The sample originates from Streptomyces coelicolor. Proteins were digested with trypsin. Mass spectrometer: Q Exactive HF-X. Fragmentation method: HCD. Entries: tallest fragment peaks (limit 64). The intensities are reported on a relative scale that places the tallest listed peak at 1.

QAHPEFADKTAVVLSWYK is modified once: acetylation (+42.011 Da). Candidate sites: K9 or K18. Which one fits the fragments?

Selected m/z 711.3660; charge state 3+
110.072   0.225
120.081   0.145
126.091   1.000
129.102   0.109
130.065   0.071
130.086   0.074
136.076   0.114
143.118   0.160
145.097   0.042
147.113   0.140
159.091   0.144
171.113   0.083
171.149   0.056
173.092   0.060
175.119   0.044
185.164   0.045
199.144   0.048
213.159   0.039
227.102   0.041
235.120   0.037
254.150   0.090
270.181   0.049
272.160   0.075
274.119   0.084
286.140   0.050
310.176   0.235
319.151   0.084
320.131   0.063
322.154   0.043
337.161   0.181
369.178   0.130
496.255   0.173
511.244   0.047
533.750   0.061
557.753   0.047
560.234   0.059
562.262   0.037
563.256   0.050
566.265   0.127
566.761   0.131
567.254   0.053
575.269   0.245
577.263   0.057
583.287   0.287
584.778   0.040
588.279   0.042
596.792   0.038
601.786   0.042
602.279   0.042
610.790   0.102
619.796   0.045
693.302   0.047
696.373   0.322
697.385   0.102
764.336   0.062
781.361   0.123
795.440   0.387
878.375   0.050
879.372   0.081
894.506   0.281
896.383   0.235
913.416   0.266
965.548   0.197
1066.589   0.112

The modification sits at K9, so the peptide is QAHPEFADK[Acetyl]TAVVLSWYK. For y4 at 583.287, y5 at 696.373 and y6 at 795.440, K9 gives a match and placement on K18 gives none.

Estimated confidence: secure
Matched peaks:
110.072,immonium H
120.081,immonium F
126.091,immonium K(ac)-NH3
129.102,y1-H2O
130.086,y1-NH3
136.076,immonium Y
143.118,immonium K(ac)
145.097,TA-CO internal
147.113,y1
159.091,immonium W
171.113,AV internal
171.149,VV-CO internal
173.092,TA internal
185.164,VL-CO internal
199.144,VV internal
213.159,VL internal
227.102,PE internal
235.120,HP internal
254.150,K[Acetyl]T-H2O internal
270.181,AVV internal
272.160,K[Acetyl]T internal
274.119,SW internal
286.140,DK[Acetyl] internal
310.176,y2
319.151,b3-H2O
320.131,b3-NH3
337.161,b3
496.255,y3
533.750,b9^2
560.234,PEFAD internal
563.256,b5
566.265,y4-NH3
575.269,b10-H2O^2
583.287,y4
610.790,b11-H2O^2
619.796,b11^2
693.302,b6-NH3
696.373,y5
764.336,b7-NH3
781.361,b7
795.440,y6
878.375,b8-H2O
894.506,y7
896.383,b8
965.548,y8
1066.589,y9